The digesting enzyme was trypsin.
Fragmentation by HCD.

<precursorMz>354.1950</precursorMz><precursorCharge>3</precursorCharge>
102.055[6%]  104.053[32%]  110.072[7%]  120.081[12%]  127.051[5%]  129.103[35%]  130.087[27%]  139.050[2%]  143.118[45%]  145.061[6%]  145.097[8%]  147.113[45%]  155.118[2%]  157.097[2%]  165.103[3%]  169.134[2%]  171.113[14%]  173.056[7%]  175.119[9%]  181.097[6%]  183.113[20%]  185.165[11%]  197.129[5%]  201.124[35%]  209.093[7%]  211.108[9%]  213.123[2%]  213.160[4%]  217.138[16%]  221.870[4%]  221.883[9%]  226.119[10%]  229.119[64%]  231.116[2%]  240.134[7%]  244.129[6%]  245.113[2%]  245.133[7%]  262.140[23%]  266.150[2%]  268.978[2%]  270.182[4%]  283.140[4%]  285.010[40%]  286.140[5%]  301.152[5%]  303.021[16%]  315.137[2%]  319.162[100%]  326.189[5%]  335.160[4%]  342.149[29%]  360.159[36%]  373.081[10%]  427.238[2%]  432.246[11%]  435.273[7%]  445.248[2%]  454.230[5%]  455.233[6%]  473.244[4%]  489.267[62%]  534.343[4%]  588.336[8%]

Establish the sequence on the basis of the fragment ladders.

For the precursor at m/z 354.1950 in charge state 3+, the neutral mass is 1059.563 Da.

y ladder, starting at 19.018 for water plus a proton, read from the C-terminus:
y1 147.113: +128.095 = K
y2 262.140: +115.027 = D
y3 319.162: +57.022 = G
y4 432.246: +113.084 = L/I
y5 489.267: +57.021 = G
y6 588.336: +99.069 = V
From the end of the y ladder to the whole peptide (MH+): 472.23 = a gap (residues unknown)

Beginning at a proton (1.007), read the b ions from the N-terminus:
b2 229.119: +228.112 = a gap consistent with D + L/I, or E + V, or M + P
b3 360.159: +131.040 = M
b4 473.244: +113.085 = L/I

Result: [228.112]MLVGLGDK, incomplete where a mass is shown. Any L could be I.

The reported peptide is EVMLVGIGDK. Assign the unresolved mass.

228.112: EV, 228.111 by calculation
The peptide's calculated mass is 1059.563 Da.

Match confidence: near certain
Labelled peaks: 102.055 is a1+, 104.053 is imm. M, 129.103 is y1-H2O+, 130.087 is y1-NH3+, 143.118 is internal GI-CO, 145.061 is internal GD-CO, 147.113 is y1+, 157.097 is internal VG, 171.113 is internal GI, 173.056 is internal GD, 185.165 is internal LV-CO, 201.124 is a2+, 211.108 is b2-H2O+, 213.160 is internal LV, 217.138 is internal ML-CO, 229.119 is b2+, 231.116 is internal VM, 244.129 is y2-H2O+, 245.113 is y2-NH3+, 245.133 is internal ML, 262.140 is y2+, 270.182 is internal LVG, 286.140 is internal IGD, 301.152 is y3-H2O+, 319.162 is y3+, 342.149 is b3-H2O+, 360.159 is b3+, 432.246 is y4+, 445.248 is a4+, 455.233 is b4-H2O+, 473.244 is b4+, 489.267 is y5+, 588.336 is y6+